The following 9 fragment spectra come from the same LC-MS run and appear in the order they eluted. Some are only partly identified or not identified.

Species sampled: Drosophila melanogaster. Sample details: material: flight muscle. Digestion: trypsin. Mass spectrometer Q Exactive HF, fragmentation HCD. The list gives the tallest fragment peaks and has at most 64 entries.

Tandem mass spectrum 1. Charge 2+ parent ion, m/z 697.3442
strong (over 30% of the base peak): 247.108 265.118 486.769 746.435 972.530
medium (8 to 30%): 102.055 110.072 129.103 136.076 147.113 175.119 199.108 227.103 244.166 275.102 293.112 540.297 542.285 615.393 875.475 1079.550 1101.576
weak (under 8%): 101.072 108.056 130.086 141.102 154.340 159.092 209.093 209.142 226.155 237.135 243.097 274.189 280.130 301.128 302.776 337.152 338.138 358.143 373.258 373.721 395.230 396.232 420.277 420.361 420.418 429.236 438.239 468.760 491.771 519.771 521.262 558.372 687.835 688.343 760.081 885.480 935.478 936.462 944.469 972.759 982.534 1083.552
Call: EYEPEMGK[Carbamidomethyl]VVR (0.75)
Explained peaks: a1 102.055 | Imm-Y 136.076 | y1 175.119 | int EP-CO 199.108 | int EP-H2O 209.093 | int EP 227.103 | a2 265.118 | y2 274.189 | b2-H2O 275.102 | b2 293.112 | int PEM 358.143 | y3 373.258 | y6++ 373.721 | y7-H2O++ 429.236 | y7++ 438.239 | y8++ 486.769 | y9-H2O++ 542.285 | y4 558.372 | y5 615.393 | prec-H2O++ 688.343 | y6 746.435 | y7 875.475 | y8 972.530 | y9-H2O 1083.552 | y9 1101.576

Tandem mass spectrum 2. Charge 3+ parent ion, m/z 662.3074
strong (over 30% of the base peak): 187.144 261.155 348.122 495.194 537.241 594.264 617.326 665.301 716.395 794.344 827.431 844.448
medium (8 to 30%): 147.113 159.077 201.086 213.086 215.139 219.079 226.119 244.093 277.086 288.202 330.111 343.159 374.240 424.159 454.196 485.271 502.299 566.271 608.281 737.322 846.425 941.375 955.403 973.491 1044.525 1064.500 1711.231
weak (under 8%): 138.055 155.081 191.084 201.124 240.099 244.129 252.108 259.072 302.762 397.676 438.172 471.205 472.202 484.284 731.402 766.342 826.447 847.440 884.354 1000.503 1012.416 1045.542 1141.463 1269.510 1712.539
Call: HND[Carbamidomethyl]AVAEM[Oxidation]AEQVDQLNK (0.35) / H[Carbamidomethyl]NDAVAEM[Oxidation]AEQVDQLNK (0.25) / [Carbamidomethyl]-HNDAVAEM[Oxidation]AEQVDQLNK (0.10)
The peaks do not settle the modification site.
Explained peaks (best match): y1 147.113 | int M[Oxidation]A-CO 191.084 | int AE 201.086 | int M[Oxidation]A 219.079 | int D[Carbamidomethyl]A 244.093 | y2-NH3 244.129 | b2 252.108 | y2 261.155 | int EM[Oxidation] 277.086 | int AEM[Oxidation]-H2O 330.111 | int D[Carbamidomethyl]AV 343.159 | int AEM[Oxidation] 348.122 | y3 374.240 | b7++ 397.676 | b3 424.159 | int EQVD 472.202 | y4-NH3 485.271 | b4 495.194 | y4 502.299 | a5 566.271 | b5 594.264 | y5 617.326 | b6 665.301 | y6 716.395 | b7 794.344 | y7-H2O 826.447 | y7-NH3 827.431 | y7 844.448 | b8 941.375 | y8 973.491 | b9 1012.416 | y9 1044.525 | b10 1141.463 | b11 1269.510

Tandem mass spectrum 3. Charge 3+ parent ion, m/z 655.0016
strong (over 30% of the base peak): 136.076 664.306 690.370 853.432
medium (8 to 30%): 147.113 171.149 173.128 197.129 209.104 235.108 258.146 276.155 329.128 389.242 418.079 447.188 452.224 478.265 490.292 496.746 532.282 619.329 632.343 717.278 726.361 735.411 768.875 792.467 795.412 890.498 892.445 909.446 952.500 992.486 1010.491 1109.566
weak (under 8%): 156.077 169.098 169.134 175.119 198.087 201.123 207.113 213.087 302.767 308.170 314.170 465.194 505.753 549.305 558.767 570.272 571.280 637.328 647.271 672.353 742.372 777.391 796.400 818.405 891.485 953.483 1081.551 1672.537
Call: KLFEGGYNTVYAETLEK at M+1 (0.99)
Explained peaks: Imm-Y 136.076 | y1 147.113 | int TV-CO 173.128 | int TV 201.123 | int YA-CO 207.113 | int YA 235.108 | y2-H2O 258.146 | y2 276.155 | y3 389.242 | y4 490.292 | b9-H2O++ 496.746 | b9++ 505.753 | y5 619.329 | b6 632.343 | y6-H2O 672.353 | y6 690.370 | b7-H2O 777.391 | b7 795.412 | y7 853.432 | b8 909.446 | y8 952.500 | b9-H2O 992.486 | b9 1010.491 | b10 1109.566

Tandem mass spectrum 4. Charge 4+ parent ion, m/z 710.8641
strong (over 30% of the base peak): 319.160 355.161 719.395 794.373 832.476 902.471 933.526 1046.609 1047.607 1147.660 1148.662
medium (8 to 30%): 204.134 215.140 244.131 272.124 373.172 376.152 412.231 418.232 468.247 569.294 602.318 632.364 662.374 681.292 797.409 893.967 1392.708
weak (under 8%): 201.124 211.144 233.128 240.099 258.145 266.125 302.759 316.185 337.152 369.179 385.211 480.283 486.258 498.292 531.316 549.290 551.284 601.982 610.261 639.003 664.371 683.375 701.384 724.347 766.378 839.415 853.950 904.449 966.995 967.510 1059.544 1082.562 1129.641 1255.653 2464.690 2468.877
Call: LPYDYAALEPIIC[Carbamidomethyl]REIMELHHQK at M+1 (0.90)
Explained peaks: b2 211.144 | y2-NH3 258.145 | y3 412.231 | y4 549.290 | y14+++ 601.982 | y14+++ isotope 602.318 | y5 662.374 | a7 766.378 | b7 794.373 | y12++ 797.409 | y13++ 853.950 | y14-NH3++ 893.967 | y14++ 902.471 | y7-H2O 904.449 | y15++ 966.995

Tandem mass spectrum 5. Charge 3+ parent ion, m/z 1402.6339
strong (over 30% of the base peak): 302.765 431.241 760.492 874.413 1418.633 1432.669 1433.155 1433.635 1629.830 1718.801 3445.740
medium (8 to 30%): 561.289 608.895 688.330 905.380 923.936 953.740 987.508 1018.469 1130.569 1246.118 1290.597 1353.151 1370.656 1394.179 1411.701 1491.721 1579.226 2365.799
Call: TLMDSVC[Carbamidomethyl]EIYEPQWSGYDALQAQTGASESLWADFAHK at M+1 (0.30) / TLMDSVC[Carbamidomethyl]EIYEPQ[Deamidated]WSGYDALQAQTGASESLWADFAHK (0.20) / TLMDSVC[Carbamidomethyl]EIYEPQWSGYDALQ[Deamidated]AQTGASESLWADFAHK (0.05)
A deamidated peptide is hard to tell from a heavier isotope of the unmodified one.
Explained peaks (best match): y6 688.330 | y7 874.413 | y17++ 923.936 | y8 987.508 | y11 1290.597 | y13 1418.633 | y26++ 1432.669 | y16 1718.801

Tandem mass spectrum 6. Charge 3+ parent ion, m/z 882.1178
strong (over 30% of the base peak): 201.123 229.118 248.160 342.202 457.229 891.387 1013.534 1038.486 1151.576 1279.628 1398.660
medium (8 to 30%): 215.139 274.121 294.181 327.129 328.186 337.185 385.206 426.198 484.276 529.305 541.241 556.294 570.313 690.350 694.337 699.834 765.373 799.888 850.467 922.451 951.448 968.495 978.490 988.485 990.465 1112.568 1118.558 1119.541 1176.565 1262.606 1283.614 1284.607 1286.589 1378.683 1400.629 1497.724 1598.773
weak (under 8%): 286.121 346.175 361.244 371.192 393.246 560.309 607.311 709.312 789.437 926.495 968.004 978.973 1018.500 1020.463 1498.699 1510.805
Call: DLLDIVYTLTVNGN[Deamidated]GEHVDDVLTK (0.65) / DLLDIVYTLTVN[Deamidated]GNGEHVDDVLTK (0.30)
The peaks do not settle the modification site.
Explained peaks (best match): a2 201.123 | int TL 215.139 | b2 229.118 | y2 248.160 | int DIV 328.186 | b3 342.202 | y3 361.244 | b4 457.229 | b5 570.313 | y13++ 699.834 | y7 789.437 | y15++ 799.888 | y8 926.495 | y18++ 988.485 | y10 1112.568 | y12 1284.607 | y13 1398.660 | y14 1497.724 | y15 1598.773

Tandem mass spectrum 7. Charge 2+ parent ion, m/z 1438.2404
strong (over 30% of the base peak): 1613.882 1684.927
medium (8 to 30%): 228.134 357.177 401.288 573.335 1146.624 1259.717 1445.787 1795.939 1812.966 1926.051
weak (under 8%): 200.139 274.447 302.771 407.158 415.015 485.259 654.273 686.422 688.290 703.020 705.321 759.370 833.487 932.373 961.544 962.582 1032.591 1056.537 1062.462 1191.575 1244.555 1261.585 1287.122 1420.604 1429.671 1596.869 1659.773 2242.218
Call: NIEYNADELQAPAWLNAQFIGDILR at M+1 (0.90)
Explained peaks: a2 200.139 | b2 228.134 | b3 357.177 | y3 401.288 | int EYN 407.158 | y5 573.335 | y6 686.422 | b6-NH3 688.290 | b6 705.321 | y7 833.487 | b8-NH3 932.373 | y8 961.544 | y9 1032.591 | b9 1062.462 | y10 1146.624 | b11-NH3 1244.555 | y11 1259.717 | b11 1261.585 | b13 1429.671 | y12 1445.787 | y14-NH3 1596.869 | y14 1613.882 | y15 1684.927 | y16-NH3 1795.939 | y16 1812.966 | y17 1926.051

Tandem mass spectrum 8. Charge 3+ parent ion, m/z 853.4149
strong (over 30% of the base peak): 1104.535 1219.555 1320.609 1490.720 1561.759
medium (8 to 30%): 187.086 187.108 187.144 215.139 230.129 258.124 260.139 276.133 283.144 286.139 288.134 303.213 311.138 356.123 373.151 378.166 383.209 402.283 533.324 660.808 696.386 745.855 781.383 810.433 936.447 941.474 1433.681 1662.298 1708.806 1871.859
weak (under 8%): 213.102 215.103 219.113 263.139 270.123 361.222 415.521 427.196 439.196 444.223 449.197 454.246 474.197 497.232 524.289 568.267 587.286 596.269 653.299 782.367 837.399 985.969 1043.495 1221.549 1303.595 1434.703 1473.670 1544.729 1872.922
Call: LTWADVYFAGITDYMNYMVKR at M+1 (0.99)
Explained peaks: int DV-CO 187.108 | a2 187.144 | int DV 215.103 | b2 215.139 | int FA 219.113 | int WA-CO 230.129 | int WA 258.124 | int TW-CO 260.139 | int VY 263.139 | int TW-H2O 270.123 | int FAG 276.133 | int YF-CO 283.144 | int ADV 286.139 | int TW 288.134 | y2 303.213 | int YF 311.138 | int WAD 373.151 | int DVY 378.166 | b3-H2O 383.209 | y3 402.283 | int YFAG 439.196 | b4-H2O 454.246 | int TWAD 474.197 | y4 533.324 | b5 587.286 | y10++ 660.808 | y5 696.386 | y12++ 745.855 | y13++ 781.383 | y6 810.433 | y15++ 936.447 | y7 941.474 | y16++ 985.969 | y17++ 1043.495 | y8 1104.535 | y9 1219.555 | y10-NH3 1303.595 | y10 1320.609 | y11 1433.681 | y12-NH3 1473.670 | y12 1490.720 | y13-NH3 1544.729 | y13 1561.759 | y14 1708.806 | y15 1871.859

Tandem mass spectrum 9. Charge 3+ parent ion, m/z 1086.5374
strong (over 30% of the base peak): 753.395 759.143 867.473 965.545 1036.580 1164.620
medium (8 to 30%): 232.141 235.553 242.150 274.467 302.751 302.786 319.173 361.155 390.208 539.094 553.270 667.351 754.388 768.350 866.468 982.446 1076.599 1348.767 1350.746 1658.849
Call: MTQIM[Oxidation]FETFNSPAMYVAIQAVLSLYASGR at M+2 (0.55) / MTQIMFETFNSPAM[Oxidation]YVAIQAVLSLYASGR at M+2 (0.30)
The peaks do not settle the modification site.
Explained peaks (best match): y2 232.141 | int QI 242.150 | y3 319.173 | b3 361.155 | y4 390.208 | y5 553.270 | y7 753.395 | b6 768.350 | y8 866.468 | y8 isotope 867.473 | y9 965.545 | y10 1036.580 | y11 1164.620 | y13 1348.767